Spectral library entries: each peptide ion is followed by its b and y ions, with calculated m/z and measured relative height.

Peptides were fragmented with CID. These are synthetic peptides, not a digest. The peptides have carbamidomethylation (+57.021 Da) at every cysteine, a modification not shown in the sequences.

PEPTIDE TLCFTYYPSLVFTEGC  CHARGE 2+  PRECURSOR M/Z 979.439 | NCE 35
365.113 <1> [y3], 375.170 <1> [b3], 466.160 <3> [y4], 522.238 <2> [b4], 613.229 <21> [y5], 623.286 <2> [b5], 712.297 <15> [y6], 786.349 <33> [b6],
825.381 <2> [y7], 912.413 <5> [y8], 949.412 <56> [b7], 1009.466 <100> [y9], 1046.465 <2> [b8], 1133.497 <2> [b9], 1172.529 <85> [y10], 1246.581 <12> [b10],
1335.593 <5> [y11], 1345.650 <25> [b11], 1436.640 <4> [y12], 1492.718 <6> [b12], 1583.709 <2> [y13], 1593.766 <2> [b13], 1722.808 <4> [b14], 1743.739 <1> [y14],
1779.830 <1> [b15]

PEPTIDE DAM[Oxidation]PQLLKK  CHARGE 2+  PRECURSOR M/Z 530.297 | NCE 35
187.071 <3> [b2], 251.192 <1> [y4++], 275.208 <5> [y2], 334.107 <18> [b3], 363.747 <3> [y6++], 388.292 <3> [y3], 431.159 <1> [b4], 437.265 <32> [y7++],
472.784 <45> [y8++], 501.376 <4> [y4], 559.218 <1> [b5], 629.434 <1> [y5], 672.302 <4> [b6], 726.487 <100> [y6], 785.386 <11> [b7], 873.523 <4> [y7],
913.481 <2> [b8], 944.560 <1> [y8]

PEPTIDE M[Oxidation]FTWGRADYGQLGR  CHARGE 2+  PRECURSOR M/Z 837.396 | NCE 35
295.111 <2> [b2], 345.224 <1> [y3], 396.159 <1> [b3], 440.220 <4> [y8++], 473.283 <3> [y4], 491.216 <1> [b8++], 518.270 <2> [y9++], 530.305 <3> [y5],
546.781 <2> [y10++], 582.238 <3> [b4], 601.258 <3> [b10++], 639.260 <4> [b5], 639.821 <4> [y11++], 665.288 <2> [b11++], 690.344 <4> [y12++], 693.368 <100> [y6],
750.340 <1> [b13++], 763.879 <9> [y13++], 795.361 <7> [b6], 808.395 <11> [y7], 866.398 <3> [b7], 879.432 <6> [y8], 981.425 <58> [b8], 1035.533 <2> [y9],
1092.554 <4> [y10], 1144.488 <2> [b9], 1201.510 <2> [b10], 1278.634 <5> [y11], 1329.568 <3> [b11], 1379.682 <1> [y12], 1442.652 <1> [b12], 1499.674 <3> [b13],
1526.750 <2> [y13]

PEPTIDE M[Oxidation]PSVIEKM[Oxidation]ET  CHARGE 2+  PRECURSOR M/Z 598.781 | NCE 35
245.095 <29> [b2], 249.108 <2> [y2], 327.144 <1> [y5++], 332.127 <7> [b3], 383.686 <4> [y6++], 396.144 <10> [y3], 401.212 <1> [b7++], 431.196 <11> [b4],
474.730 <3> [b8++], 476.736 <2> [y8++], 524.238 <21> [y4], 525.263 <23> [y9++], 539.251 <100> [b9++], 544.280 <24> [b5], 653.281 <31> [y5], 673.323 <18> [b6],
766.365 <61> [y6], 801.417 <16> [b7], 865.434 <22> [y7], 948.453 <9> [b8], 952.466 <26> [y8], 1049.518 <4> [y9], 1077.495 <3> [b9]

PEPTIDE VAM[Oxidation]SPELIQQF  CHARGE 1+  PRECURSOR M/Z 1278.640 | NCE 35
405.180 <2> [b4], 422.203 <2> [y3], 502.233 <1> [b5], 535.287 <2> [y4], 631.276 <10> [b6], 648.372 <6> [y5], 744.360 <22> [b7], 777.414 <1> [y6],
857.444 <100> [b8], 874.467 <47> [y7], 961.499 <18> [y8], 985.502 <53> [b9], 1108.534 <17> [y9], 1113.561 <94> [b10], 1179.571 <3> [y10]

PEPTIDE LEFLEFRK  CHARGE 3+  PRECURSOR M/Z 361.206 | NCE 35
147.113 <1> [y1], 152.111 <1> [y2++], 225.645 <8> [y3++], 243.134 <16> [b2], 290.166 <1> [y4++], 303.214 <1> [y2], 346.708 <3> [y5++], 390.202 <1> [b3],
420.242 <100> [y6++], 450.282 <2> [y3], 468.253 <1> [b7++], 484.764 <58> [y7++], 503.286 <1> [b4], 579.325 <4> [y4], 632.329 <1> [b5], 692.409 <1> [y5],
779.397 <1> [b6], 839.477 <1> [y6]

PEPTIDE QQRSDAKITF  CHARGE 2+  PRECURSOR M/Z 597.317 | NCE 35
257.124 <1> [b2], 267.134 <21> [y2], 290.179 <1> [y5++], 308.146 <1> [b5++], 380.218 <5> [y3], 391.208 <1> [y7++], 407.712 <15> [b7++], 413.226 <4> [b3],
464.254 <87> [b8++], 469.259 <2> [y8++], 508.313 <6> [y4], 514.778 <50> [b9++], 533.288 <5> [y9++], 579.350 <100> [y5], 615.284 <31> [b5], 686.322 <14> [b6],
694.377 <1> [y6], 781.409 <1> [y7], 814.417 <33> [b7], 927.501 <17> [b8], 937.510 <1> [y8], 1028.548 <1> [b9]

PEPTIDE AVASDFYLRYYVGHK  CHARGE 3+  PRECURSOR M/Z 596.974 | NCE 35
171.100 <9> [y3++], 171.113 <9> [b2], 242.150 <8> [b3], 284.172 <1> [y2], 302.166 <1> [y5++], 329.182 <2> [b4], 341.193 <2> [y3], 440.262 <5> [y4],
444.209 <8> [b5], 461.748 <6> [y7++], 512.267 <6> [b9++], 518.290 <9> [y8++], 591.277 <2> [b6], 603.325 <2> [y5], 673.356 <50> [y10++], 675.330 <2> [b11++],
724.864 <3> [b12++], 730.870 <46> [y11++], 753.375 <1> [b13++], 754.341 <1> [b7], 766.388 <11> [y6], 774.386 <100> [y12++], 821.904 <4> [b14++], 859.438 <12> [y14++],
867.425 <1> [b8], 922.489 <1> [y7], 1023.526 <1> [b9], 1186.589 <1> [b10]